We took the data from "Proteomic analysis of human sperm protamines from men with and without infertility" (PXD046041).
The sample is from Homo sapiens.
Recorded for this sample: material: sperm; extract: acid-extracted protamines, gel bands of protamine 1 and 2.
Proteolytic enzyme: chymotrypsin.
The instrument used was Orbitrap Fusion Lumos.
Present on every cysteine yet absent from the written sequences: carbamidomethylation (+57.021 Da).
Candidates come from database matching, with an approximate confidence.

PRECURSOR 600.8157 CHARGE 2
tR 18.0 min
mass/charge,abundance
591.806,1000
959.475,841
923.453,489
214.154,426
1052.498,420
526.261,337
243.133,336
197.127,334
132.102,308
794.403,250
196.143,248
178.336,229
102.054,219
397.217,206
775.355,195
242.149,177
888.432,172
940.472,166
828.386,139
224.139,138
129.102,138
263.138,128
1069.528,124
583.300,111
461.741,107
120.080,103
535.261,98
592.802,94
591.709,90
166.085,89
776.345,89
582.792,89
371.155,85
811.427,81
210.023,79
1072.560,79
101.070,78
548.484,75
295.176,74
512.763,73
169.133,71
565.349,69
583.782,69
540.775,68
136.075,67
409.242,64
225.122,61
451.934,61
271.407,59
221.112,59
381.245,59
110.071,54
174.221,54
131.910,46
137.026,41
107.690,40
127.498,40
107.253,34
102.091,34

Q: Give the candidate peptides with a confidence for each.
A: {"QLAIRNDEEL": "firm, 99%"}

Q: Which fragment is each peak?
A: p-H2O^2 = 591.806, y8 = 959.475, b8-NH3 = 923.453, a2 = 214.154, b9-NH3 = 1052.498, b9-H2O^2 = 526.261, y2-H2O = 243.133, y1 = 132.102, b7-NH3 = 794.403, E immonium = 102.054, b7-H2O^2 = 397.217, y6 = 775.355, b2 = 242.149, y7 = 888.432, b8 = 940.472, b2-H2O = 224.139, b9 = 1069.528, b8-H2O^2 = 461.741, b9^2 = 535.261, b7 = 811.427, y9 = 1072.560, a1 = 101.070, b3-H2O = 295.176, b5-NH3 = 565.349, b4-NH3 = 409.242, b2-NH3 = 225.122

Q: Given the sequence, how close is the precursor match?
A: With a calculated m/z of 600.8146, the error comes to +1.9 ppm.

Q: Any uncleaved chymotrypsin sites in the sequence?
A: 1, located after L2.

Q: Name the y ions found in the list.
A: y1, y6, y7, y8 and y9.

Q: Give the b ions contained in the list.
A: b2, b7, b8 and b9.